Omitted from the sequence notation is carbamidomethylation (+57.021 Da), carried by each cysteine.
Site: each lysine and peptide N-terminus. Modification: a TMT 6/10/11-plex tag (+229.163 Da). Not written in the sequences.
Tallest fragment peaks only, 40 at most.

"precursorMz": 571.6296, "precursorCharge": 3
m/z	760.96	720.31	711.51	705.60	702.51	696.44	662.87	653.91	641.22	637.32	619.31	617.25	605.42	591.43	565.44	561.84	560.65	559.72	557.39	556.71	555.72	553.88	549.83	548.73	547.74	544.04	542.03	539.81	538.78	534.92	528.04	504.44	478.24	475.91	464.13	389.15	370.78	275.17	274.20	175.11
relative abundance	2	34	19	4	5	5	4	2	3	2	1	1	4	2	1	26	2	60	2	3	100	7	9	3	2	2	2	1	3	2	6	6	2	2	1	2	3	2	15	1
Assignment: FGQGSGPIVLDDVR plus an aluminium ion in place of three protons (+23.958 Da), site not determined
Est. probability: 90%
Organism: Homo sapiens | Neutral mass: 1711.867 Da
Labelled peaks:
y2: 274.20
y3: 389.15
y5: 641.22
y6++: 370.78
y9++: 504.44
b11++: 662.87
b12++: 720.31
y10-H2O++: 538.78
b11-H2O++: 653.91
b12-H2O++: 711.51
b13-H2O++: 760.96

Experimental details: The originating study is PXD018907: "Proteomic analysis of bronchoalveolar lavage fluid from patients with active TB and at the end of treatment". This sample is of Homo sapiens origin. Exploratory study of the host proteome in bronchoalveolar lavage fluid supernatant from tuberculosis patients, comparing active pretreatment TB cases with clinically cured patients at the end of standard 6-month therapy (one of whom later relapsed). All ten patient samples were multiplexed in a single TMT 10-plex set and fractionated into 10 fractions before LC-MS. Proteins were cut into peptides with trypsin. The peptide ions were fragmented by CID; the mass spectrometer was Orbitrap Fusion Lumos. Low-resolution MS/MS; allow 0.5 m/z on fragment masses.